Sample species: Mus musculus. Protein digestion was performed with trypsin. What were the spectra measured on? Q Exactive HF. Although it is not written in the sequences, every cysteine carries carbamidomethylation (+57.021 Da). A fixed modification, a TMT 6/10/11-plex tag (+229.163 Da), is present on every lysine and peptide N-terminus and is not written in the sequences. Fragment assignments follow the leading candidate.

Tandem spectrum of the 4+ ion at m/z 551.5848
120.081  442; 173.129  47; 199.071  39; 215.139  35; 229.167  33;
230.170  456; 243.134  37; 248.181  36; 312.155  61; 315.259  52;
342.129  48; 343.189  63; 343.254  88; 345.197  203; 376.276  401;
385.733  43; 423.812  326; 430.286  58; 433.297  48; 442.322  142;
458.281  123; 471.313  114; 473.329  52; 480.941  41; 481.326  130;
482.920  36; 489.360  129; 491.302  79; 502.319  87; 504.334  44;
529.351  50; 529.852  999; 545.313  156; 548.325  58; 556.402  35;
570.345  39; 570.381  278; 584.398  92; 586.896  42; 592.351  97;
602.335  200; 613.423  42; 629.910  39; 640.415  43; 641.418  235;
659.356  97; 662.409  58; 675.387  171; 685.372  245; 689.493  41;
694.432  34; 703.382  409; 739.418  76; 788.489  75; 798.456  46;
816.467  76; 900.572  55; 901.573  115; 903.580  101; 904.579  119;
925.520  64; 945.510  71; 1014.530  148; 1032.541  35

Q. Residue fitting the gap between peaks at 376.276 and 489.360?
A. The two peaks differ by 113.084; this matches leucine or isoleucine (L/I), residue mass 113.084.

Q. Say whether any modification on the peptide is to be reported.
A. The answer is no.

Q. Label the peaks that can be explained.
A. 376.276 = y(1) +K, 489.360 = y(2) +L, 423.812 = y(3)^2 +K, 481.326 = y(4)^2 +D, 529.852 = y(5)^2 +P, 629.910 = y(7)^2 +SI, 694.432 = y(8)^2 +E, 345.197 = b(1) +D, 458.281 = b(2) +L, 545.313 = b(3) +S, 602.335 = b(4) +G, 703.382 = b(5) +T, 816.467 = b(6) +L, 945.510 = b(7) +E, 1032.541 = b(8) +S, 685.372 = b(5)-H2O, 798.456 = b(6)-H2O, 1014.530 = b(8)-H2O, 430.286 = a(2), 675.387 = a(5), 215.139 = int. TL, 243.134 = int. LE, 570.345 = int. PDK, 230.170 = tag ion

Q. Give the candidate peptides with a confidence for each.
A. DLSGTLESIPDKLK (0.99)

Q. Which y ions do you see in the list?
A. y1, y2, y3, y4, y5, y7 and y8.

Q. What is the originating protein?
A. Apolipoprotein C-I (Apoc1, P34928), residues 29 to 42.

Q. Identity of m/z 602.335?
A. The ion observed at m/z 602.335 is b(4). It represents the first 4 residues (DLSG), charge 1+.

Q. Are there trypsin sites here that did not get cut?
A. The enzyme failed to cut after K12, giving a count of 1.